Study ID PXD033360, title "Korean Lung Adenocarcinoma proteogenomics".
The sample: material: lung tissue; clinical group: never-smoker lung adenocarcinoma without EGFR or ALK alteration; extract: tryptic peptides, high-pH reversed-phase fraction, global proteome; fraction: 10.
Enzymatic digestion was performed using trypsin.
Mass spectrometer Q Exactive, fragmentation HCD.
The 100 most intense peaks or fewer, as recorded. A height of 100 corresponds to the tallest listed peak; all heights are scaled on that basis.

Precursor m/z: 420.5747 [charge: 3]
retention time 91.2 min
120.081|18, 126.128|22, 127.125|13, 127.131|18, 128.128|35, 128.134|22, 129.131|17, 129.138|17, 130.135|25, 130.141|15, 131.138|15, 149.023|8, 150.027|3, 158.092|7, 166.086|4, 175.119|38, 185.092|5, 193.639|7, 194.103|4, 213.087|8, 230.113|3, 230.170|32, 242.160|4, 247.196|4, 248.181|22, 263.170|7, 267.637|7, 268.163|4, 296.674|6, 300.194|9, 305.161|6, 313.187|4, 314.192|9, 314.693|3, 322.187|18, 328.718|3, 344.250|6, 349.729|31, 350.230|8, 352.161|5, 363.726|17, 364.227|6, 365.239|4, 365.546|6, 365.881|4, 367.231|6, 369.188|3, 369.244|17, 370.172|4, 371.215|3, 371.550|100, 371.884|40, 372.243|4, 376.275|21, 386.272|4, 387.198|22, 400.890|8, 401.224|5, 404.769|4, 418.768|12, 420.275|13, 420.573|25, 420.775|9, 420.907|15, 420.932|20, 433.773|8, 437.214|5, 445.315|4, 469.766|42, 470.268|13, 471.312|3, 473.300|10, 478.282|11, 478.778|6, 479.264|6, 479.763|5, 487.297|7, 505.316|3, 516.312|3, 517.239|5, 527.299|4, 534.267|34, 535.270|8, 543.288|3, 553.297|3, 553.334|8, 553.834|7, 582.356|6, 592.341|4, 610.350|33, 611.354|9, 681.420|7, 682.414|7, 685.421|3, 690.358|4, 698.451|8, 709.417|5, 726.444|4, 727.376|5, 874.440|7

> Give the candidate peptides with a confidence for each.
(tmt)-RPSGVPDRF, 99%

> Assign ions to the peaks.
imm F = 120.081, tag reporter = 126.128, tag reporter = 127.125, tag reporter = 127.131, tag reporter = 128.128, tag reporter = 128.134, tag reporter = 129.131, tag reporter = 129.138, tag reporter = 130.135, tag reporter = 130.141, tag reporter = 131.138, y1 = 166.086, b1 2+ = 193.639, intact tag = 230.170, y4 2+ = 267.637, y2-NH3 = 305.161, b4 2+ = 314.192, b4 2+ isotope = 314.693, y2 = 322.187, b5 2+ = 363.726, b5 2+ isotope = 364.227, internal-PDR = 369.188, b1 = 386.272, parent 3+ = 420.573, parent 3+ isotope = 420.907, y3 = 437.214, b7 2+ = 469.766, b7 2+ isotope = 470.268, y4-NH3 = 517.239, y4 = 534.267, y4 isotope = 535.270, b3-NH3 = 553.334, b4-NH3 = 610.350, b4-NH3 isotope = 611.354, y6 = 690.358, a5 = 698.451, b5-NH3 = 709.417, b5 = 726.444, y8 = 874.440

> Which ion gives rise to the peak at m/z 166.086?
m/z 166.086 represents y1, namely the last residue (F), charge 1+.

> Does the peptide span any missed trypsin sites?
Cleavage did not occur after R8; the total is 1.

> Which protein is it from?
Immunoglobulin lambda-1 light chain (P0DOX8), residues 56 to 64; it is shared, with other genes numbering 7.

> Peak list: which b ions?
b1, b4, b5 and b7.